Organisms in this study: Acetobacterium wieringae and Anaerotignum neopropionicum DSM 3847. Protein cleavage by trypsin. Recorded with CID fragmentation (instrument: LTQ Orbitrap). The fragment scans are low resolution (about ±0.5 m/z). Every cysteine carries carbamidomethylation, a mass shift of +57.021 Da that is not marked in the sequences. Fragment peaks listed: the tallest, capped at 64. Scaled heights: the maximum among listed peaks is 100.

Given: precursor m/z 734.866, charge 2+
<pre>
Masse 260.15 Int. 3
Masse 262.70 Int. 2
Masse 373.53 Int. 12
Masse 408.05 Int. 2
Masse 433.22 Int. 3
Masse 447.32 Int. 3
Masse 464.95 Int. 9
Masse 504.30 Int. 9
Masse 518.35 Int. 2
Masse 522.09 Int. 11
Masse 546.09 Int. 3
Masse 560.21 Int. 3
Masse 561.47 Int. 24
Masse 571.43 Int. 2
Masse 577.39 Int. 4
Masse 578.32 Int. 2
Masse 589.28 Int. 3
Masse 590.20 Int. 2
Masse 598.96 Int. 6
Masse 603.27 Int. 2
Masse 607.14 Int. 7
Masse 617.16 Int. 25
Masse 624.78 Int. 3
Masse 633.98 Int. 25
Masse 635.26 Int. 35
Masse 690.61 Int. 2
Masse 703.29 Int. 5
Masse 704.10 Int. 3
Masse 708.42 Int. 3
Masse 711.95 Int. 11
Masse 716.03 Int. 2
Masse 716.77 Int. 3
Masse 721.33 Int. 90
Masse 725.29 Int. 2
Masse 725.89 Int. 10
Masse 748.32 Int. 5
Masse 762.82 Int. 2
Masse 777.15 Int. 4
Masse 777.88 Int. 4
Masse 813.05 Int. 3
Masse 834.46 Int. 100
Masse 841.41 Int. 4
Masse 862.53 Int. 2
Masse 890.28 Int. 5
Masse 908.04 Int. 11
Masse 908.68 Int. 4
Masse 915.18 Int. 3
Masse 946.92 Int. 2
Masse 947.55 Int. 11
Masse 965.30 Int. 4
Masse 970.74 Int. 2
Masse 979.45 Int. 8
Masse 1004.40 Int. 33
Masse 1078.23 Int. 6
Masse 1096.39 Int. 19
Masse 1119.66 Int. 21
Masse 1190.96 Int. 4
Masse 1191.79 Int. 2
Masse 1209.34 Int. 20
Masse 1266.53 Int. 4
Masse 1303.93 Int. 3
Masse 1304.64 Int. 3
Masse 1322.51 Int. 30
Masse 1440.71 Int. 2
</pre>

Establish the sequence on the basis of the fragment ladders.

For the precursor at m/z 734.866 in charge state 2+, the neutral mass is 1467.717 Da.

y series, C-terminal end first, starting from the mass of water plus a proton (19.018):
y2 260.15: +241.13 = a mass that would fit K/Q + L/I
y3 373.53: +113.38 = L/I
y4 504.30: +130.77 = M
y5 561.47: +57.17 = G
y6 721.33: +159.86 = C(+57.02)
y7 834.46: +113.13 = L/I
y8 947.55: +113.09 = L/I
y9 1004.40: +56.85 = G
y10 1119.66: +115.26 = D
y11 1266.53: +146.87 = F
Last y -> MH+ (whole peptide): 202.19 = a mass that would fit A + M, or D + S, or T + T

Reading the b ions from the N-terminus, with a proton (1.007) as the start:
b? 464.95: +463.94 = a gap (residues unknown)
b? 522.09: +57.14 = G
b? 635.26: +113.17 = L/I
b? 748.32: +113.06 = L/I
b? 965.30: +216.98 = a mass that would fit C(+57.02) + G
b? 1096.39: +131.09 = M
b? 1209.34: +112.95 = L/I
b? 1322.51: +113.17 = L/I
The gap from the last b ion to the whole peptide (MH+, less water) is 128.20, which corresponds to K/Q

What the steps support is [202.19]FDGLLCGMLL(K/Q); they leave the rest open. Leu and Ile weigh the same, so both are written L.

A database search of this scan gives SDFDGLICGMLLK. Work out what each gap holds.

- SD: calculated 202.059, observed 202.19
Calculated mass 1467.710 Da; observed 1467.717 Da.

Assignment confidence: very high, 99%
Fragment assignments:
260.15: y2+
373.53: y3+
464.95: b4+
504.30: y4+
522.09: b5+
560.21: y10++
561.47: y5+
607.14: a6+
617.16: b6-H2O+
633.98: y11++
635.26: b6+
703.29: y6-H2O+
704.10: y6-H2O+ iso1
721.33: y6+
725.89: precursor-H2O++
748.32: b7+
834.46: y7+
890.28: b8-H2O+
947.55: y8+
965.30: b9+
1004.40: y9+
1096.39: b10+
1119.66: y10+
1209.34: b11+
1266.53: y11+
1304.64: b12-H2O+
1322.51: b12+